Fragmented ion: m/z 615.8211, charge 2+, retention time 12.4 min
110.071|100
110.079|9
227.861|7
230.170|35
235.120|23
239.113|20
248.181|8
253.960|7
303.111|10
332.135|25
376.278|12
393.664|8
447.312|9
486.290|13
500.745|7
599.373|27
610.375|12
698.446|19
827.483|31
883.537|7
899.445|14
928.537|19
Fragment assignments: y2 +HM(ox) at 303.111, b2 +(tmt)-QQ at 486.290, b3 +L at 599.373, b4 +V at 698.446, b5 +E at 827.483, b6 +T at 928.537, y2-CH4SO at 239.113, imm. H at 110.071, cleaved tag at 230.170
Proposed peptides:
1. (tmt)-QQLVETHM(ox) | 85%
2. (tmt)-QQLVETH(ox)M | 15%
Too few site-determining ions to place the modification firmly.
Precursor mass error: -0.1 ppm
Backbone bonds with an ion: 5 of 7
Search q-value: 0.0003
From protein: Amyloid-beta precursor protein (APP, P05067)
Location: 451-458
Organism: Homo sapiens
Neutral mass: 1229.628 Da
Peptide ends: one end was not made by the enzyme

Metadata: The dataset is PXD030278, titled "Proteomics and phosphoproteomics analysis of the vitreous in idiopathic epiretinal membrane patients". Derived from Homo sapiens. Experimental condition: material: vitreous humor. Cleaved with trypsin. Instrument = Orbitrap Exploris 480; fragmentation = HCD.